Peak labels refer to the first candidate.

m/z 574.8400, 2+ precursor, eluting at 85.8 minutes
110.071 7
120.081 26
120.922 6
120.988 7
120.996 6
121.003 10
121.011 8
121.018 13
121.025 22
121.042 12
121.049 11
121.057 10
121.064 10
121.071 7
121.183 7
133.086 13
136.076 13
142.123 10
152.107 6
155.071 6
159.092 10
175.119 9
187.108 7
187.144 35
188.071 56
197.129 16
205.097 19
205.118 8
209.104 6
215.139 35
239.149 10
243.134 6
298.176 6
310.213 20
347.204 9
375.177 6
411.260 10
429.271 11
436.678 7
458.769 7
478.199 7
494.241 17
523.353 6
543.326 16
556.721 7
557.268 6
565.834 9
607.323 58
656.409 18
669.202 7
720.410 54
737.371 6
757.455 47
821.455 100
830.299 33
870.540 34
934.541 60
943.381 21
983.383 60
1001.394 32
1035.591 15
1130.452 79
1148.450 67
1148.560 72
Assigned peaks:
821.455,y(7)
934.541,y(8)
607.323,y(5)
720.410,y(6)
757.455,y(7)-CH4SO
187.144,a(2)
215.139,b(2)
870.540,y(8)-CH4SO
310.213,b(3)-H2O
656.409,y(6)-CH4SO
494.241,y(4)
543.326,y(5)-CH4SO
197.129,b(2)-H2O
1035.591,y(9)
429.271,b(4)
411.260,b(4)-H2O
175.119,y(1)
347.204,y(3)
565.834,p-H2O 2+
458.769,y(8)-H2O 2+
Candidate sequences:
1) LTITLLM[Oxidation]TAR (high, 99%)
Chemical formula: C50H93N13O15S
Theoretical neutral mass: 1147.6635 Da
Error: +1.7 ppm
Matched intensity: 44%
Bond coverage: 8 of 9
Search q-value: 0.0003
Protein: Urokinase plasminogen activator surface receptor (PLAUR, Q03405)
Protein positions: 317-326
Protein's organism: Homo sapiens
Neutral mass: 1147.665 Da
Residues whose order the peaks leave open: T8-A9

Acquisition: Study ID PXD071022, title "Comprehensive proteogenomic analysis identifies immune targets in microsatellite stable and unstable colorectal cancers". The sample derives from Homo sapiens. Sample preparation did not include digestion with a protease. Spectrometer: Orbitrap Ascend.